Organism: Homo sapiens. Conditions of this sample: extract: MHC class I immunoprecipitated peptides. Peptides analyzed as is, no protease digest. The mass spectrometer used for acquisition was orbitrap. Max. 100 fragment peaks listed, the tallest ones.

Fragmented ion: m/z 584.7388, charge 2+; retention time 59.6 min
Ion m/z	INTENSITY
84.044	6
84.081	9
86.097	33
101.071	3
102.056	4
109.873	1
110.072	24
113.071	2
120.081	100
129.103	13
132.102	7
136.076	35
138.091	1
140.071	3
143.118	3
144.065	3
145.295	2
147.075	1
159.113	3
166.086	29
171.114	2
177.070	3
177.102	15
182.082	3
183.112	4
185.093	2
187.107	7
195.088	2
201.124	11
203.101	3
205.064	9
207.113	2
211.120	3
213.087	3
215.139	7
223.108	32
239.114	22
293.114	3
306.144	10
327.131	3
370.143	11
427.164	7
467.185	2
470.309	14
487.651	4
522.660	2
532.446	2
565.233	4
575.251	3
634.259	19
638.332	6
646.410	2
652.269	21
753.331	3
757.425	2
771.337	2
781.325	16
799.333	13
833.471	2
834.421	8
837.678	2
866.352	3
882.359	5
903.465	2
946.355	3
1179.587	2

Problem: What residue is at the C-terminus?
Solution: Phenylalanine, written F.

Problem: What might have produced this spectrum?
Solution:
1. HTPDNSFM(ox)GF: 0.99

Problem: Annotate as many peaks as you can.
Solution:
ion	m/z
imm H	110.072
imm F	120.081
y(1)	166.086
M(ox)G-CO internal	177.070
PD-CO internal	185.093
M(ox)G internal	205.064
a(2)	211.120
PD internal	213.087
y(2)	223.108
b(2)	239.114
y(3)-CH4SO	306.144
PDN internal	327.131
y(3)	370.143
b(5)	565.233
b(6)-H2O	634.259
b(6)	652.269
a(7)	771.337
b(7)-H2O	781.325
b(7)	799.333

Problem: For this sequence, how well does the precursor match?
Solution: Calc. m/z 584.7400, error -2.1 ppm.

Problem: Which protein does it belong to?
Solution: Alpha-1,6-mannosylglycoprotein 6-beta-N-acetylglucosaminyltransferase B (MGAT5B, Q3V5L5), residues 432 to 441.

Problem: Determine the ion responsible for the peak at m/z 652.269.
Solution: The ion b(6) gives the peak at m/z 652.269; it corresponds to the first 6 residues (HTPDNS), charge 1+.